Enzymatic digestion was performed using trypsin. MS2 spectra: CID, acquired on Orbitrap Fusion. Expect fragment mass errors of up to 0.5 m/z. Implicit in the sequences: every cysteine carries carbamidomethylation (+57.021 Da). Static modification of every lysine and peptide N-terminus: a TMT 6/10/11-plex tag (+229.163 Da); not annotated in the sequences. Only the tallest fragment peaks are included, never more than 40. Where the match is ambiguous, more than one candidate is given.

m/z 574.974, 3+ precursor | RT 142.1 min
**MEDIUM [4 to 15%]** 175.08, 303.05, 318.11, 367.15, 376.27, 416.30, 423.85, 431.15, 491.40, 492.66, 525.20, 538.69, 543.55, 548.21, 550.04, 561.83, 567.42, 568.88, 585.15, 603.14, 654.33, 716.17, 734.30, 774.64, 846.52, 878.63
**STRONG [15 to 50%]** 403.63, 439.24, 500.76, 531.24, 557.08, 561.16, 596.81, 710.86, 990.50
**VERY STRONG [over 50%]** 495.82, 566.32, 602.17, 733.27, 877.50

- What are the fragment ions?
  495.82 = b(8)^2 | 733.27 = y(6) | 877.50 = b(7) | 602.17 = y(5) or b(4) | 561.16 = y(10)^2 or b(9)^2 | 531.24 = y(4) | 439.24 = b(7)^2 | 596.81 = b(10)^2 | 710.86 = b(12)^2 | 403.63 = b(6)^2 | 990.50 = b(8) | 423.85 = y(7)^2 | 734.30 = y(6) 13C | 303.05 = y(2) | 654.33 = b(11)^2 | 846.52 = y(7) | 416.30 = y(3) | 878.63 = b(7) 13C | 175.08 = y(1) | 367.15 = y(6)^2

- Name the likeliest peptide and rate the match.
  ASVDFGAIMADLQR
Reliability: 99%

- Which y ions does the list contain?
  y1, y2, y3, y4, y6 and y7.

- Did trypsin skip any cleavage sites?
  There are none.

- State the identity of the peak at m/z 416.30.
  Ion: y(3). m/z: 416.30. Corresponds to the last 3 residues (LQR), charge 1+.